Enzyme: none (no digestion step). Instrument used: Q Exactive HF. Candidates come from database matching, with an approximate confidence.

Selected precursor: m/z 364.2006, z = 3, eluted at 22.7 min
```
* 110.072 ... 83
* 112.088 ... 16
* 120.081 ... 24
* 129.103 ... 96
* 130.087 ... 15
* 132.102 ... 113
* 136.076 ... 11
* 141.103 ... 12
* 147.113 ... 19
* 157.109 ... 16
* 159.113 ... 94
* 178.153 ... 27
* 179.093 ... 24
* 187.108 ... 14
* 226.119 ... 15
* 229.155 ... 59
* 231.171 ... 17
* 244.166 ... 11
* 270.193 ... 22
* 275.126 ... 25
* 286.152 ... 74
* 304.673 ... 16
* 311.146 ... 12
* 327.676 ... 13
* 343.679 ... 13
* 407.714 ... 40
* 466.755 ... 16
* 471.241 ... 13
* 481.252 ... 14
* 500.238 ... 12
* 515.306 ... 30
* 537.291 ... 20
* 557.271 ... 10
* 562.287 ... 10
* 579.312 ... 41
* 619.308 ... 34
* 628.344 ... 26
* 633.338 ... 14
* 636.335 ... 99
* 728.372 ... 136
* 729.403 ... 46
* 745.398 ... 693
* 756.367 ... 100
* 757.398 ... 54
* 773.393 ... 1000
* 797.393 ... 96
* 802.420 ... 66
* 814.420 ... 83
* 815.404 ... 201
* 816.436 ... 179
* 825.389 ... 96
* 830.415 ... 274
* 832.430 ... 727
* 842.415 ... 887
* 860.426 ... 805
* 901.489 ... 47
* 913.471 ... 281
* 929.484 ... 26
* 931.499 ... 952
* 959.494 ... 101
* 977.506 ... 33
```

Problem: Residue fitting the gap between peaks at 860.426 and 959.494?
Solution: Spacing 99.068 -> valine (V), residue mass 99.068.

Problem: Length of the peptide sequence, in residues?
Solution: A total of 9 residues.

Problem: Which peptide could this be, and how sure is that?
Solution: REHRGHSVL (near certain, 99%)

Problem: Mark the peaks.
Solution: y1 (132.102); y2 (231.171); b2 (286.152); b4 (579.312); b5 (636.335); b6 (773.393); b7 (860.426); b8 (959.494); b4-NH3 (562.287); b5-NH3 (619.308); b6-NH3 (756.367); b7-H2O (842.415); b8-H2O++ (471.241); a6 (745.398); a7 (832.430); a8 (931.499); SV-CO internal (159.113); SV internal (187.108); imm(H) (110.072); imm(R-NH3) (112.088)